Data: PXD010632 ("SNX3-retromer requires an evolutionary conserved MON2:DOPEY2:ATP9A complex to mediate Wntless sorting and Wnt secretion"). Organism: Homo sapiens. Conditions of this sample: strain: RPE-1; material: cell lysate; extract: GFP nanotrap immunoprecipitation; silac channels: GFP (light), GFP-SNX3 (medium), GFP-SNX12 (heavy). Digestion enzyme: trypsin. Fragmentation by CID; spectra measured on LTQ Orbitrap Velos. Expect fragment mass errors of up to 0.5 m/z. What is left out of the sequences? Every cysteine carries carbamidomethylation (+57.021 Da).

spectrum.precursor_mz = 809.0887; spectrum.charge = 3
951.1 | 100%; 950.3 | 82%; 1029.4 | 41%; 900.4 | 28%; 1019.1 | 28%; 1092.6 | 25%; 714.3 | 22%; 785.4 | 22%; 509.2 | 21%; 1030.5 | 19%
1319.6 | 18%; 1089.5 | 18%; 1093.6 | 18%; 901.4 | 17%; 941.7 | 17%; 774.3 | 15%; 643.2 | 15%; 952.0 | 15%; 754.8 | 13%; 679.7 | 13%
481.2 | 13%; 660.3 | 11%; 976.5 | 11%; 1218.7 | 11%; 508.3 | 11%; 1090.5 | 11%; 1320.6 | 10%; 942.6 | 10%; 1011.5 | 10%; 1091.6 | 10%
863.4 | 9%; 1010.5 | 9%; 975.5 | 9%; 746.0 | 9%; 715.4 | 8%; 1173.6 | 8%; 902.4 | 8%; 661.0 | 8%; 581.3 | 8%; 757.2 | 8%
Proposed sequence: QLFHPEQLITGK[Label:2H(4)]EDAANNYAR[Label:13C(6)] - secure
Modified residues: a SILAC label on K12 and a heavy SILAC label on R21 | Formula: C100[13C]6H159[2H]4N31O34 | Theoretical neutral mass: 2424.2431 Da | Mass error: +0.5 ppm | Explained intensity: 59% | Cleavages seen: 10 of 20 | Neutral mass: 2424.244 Da
Fragment assignments: 508.3 [b4-H2O], 581.3 [y10(2+)], 643.2 [y5], 660.3 [y12(2+)], 679.7 [y18(3+)], 714.3 [y6], 715.4 [y6 iso1], 785.4 [y7], 863.4 [b7-NH3], 900.4 [y8], 901.4 [y8 iso1], 950.3 [y17(2+)], 975.5 [b8-H2O], 976.5 [b8-NH3], 1019.1 [y18(2+)], 1029.4 [y9], 1030.5 [y9 iso1], 1089.5 [b9-NH3], 1090.5 [b9-NH3 iso1], 1092.6 [y19(2+)], 1319.6 [y12], 1320.6 [y12 iso1]